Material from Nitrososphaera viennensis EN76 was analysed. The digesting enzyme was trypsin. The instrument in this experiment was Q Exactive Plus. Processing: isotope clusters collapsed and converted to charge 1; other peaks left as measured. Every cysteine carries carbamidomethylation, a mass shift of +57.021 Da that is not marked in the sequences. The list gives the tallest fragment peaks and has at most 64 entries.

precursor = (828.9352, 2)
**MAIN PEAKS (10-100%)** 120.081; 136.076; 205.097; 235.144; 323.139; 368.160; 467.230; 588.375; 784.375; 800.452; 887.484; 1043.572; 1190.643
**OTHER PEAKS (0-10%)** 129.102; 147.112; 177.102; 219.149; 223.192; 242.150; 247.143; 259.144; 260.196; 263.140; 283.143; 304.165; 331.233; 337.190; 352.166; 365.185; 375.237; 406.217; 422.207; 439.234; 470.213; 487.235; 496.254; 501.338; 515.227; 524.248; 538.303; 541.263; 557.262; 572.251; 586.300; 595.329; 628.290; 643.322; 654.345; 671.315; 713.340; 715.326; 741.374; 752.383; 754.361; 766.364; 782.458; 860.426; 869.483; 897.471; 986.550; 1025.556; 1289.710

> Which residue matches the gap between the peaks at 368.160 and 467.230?
Subtraction gives 99.070, which matches the residue mass of valine (V) (99.068).

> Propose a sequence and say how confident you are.
GFYVFGVSPDSGIALK 99%

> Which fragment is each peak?
Y immonium: 136.076
b3: 368.160
y12: 1190.643
y11: 1043.572
y9: 887.484
y8: 800.452
b2: 205.097
YV-28 internal: 235.144
b4: 467.230
y6: 588.375
F immonium: 120.081
y10: 986.550
a2: 177.102
y3: 331.233
VFG internal: 304.165
a4: 439.234
PDSGIA internal: 541.263
y13: 1289.710
y1-18: 129.102
y1: 147.112
y5: 501.338
b6: 671.315
y2: 260.196
YV internal: 263.140
a6: 643.322
VF internal: 247.143
b7-18: 752.383
y11-18: 1025.556
VF-28 internal: 219.149
GIA internal: 242.150

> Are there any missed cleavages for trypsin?
No, none.

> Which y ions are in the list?
y1, y2, y3, y5, y6, y8, y9, y10, y11, y12 and y13.

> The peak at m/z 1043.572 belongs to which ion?
m/z 1043.572, ion y11, the last 11 residues (GVSPDSGIALK), charge 1+.

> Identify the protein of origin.
Beta propeller domain containing protein (NVIE_002220, A0A060HML7), residues 675 to 690.